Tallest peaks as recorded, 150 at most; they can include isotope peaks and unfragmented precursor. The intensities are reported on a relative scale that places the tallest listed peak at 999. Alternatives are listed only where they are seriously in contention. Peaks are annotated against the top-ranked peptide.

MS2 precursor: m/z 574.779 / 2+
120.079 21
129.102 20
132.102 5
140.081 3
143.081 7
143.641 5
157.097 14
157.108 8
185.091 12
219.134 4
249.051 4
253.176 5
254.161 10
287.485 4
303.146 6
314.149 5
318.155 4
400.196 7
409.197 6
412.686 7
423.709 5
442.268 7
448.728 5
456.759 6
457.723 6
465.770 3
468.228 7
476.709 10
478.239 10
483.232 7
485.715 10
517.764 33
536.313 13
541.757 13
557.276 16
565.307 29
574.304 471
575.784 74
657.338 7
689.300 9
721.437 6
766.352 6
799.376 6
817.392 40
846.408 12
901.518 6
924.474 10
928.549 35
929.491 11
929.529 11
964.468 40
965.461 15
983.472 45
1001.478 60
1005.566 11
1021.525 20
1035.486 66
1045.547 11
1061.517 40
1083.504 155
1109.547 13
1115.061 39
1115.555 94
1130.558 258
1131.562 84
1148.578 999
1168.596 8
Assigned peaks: {"303.15": "y2 +HF", "689.30": "y5 +DRD", "817.39": "y6 +K", "409.20": "y6++", "964.47": "y7 +F", "1061.52": "y8 +P", "185.09": "b2 +SP", "846.41": "b7", "423.71": "b7++", "983.47": "b8 +H", "799.38": "y6-H2O", "400.20": "y6-H2O++", "314.15": "b3-H2O", "557.28": "b5-H2O", "483.23": "b8-H2O++", "157.10": "a2", "120.08": "immonium F"}
Match: SPFKDRDHF
Confidence in the match: 0.90
Chemical formula: C52H73N15O15
Calculated mass: 1147.5411 Da
Explained intensity: 10%
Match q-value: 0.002
Protein: AP-3 complex subunit beta-1 (AP3B1, O00203)
Position in protein: 609-617
Neutral mass: 1147.543 Da
Stretches of unproven order: D5-D7

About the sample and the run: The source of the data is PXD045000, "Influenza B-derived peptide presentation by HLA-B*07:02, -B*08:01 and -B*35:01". Sample: Homo sapiens. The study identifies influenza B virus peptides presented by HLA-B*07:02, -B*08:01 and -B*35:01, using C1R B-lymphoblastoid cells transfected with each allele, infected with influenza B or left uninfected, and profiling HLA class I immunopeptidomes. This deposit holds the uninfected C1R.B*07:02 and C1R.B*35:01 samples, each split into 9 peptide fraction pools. Sample conditions: strain: C1R.B*07:02; material: B-lymphoblastoid cells; genotype: transfected with HLA-B*07:02; treatment: uninfected; extract: HLA class I peptides immunopurified with W6/32 antibody; fraction: pool 3. The peptides went into the measurement without being digested by a protease. Spectra were acquired on Q Exactive.